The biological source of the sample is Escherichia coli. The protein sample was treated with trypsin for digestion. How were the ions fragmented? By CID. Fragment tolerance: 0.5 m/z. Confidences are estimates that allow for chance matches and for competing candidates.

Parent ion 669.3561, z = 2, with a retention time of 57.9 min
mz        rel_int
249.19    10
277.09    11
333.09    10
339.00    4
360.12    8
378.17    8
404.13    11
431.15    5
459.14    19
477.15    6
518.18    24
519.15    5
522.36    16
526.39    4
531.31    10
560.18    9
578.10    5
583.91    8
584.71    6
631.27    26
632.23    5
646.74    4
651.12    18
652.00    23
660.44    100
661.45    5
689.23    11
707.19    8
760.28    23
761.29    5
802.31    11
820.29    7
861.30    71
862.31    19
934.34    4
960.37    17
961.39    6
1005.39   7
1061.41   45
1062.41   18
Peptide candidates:
* YLTVTELNAGTR [firm, 99%]
Mods: none; Theoretical neutral mass: 1336.6987 Da; Matched intensity: 85%; Backbone bonds with an ion: 8 of 11; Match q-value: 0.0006; Protein match: Chaperone protein FimC (fimC, P31697); Neutral mass: 1336.698 Da; Specificity: one end was not made by the enzyme; Order not shown by the fragments: Y1-L2, G10-R12
Fragment ions:
333.09  y3 +GTR
404.13  y4 +A
518.18  y5 +N
631.27  y6 +L
760.28  y7 +E
861.30  y8 +T
431.15  y8^2
960.37  y9 +V
1061.41  y10 +T
531.31  y10^2
277.09  b2 +YL
378.17  b3 +T
477.15  b4 +V
578.10  b5 +T
707.19  b6 +E
820.29  b7 +L
934.34  b8 +N
1005.39  b9 +A
522.36  y10-18^2
360.12  b3-18
459.14  b4-18
560.18  b5-18
689.23  b6-18
802.31  b7-18
249.19  a2
660.44  prec-18^2
519.15  y5 13C
632.23  y6 13C
761.29  y7 13C
862.31  y8 13C
961.39  y9 13C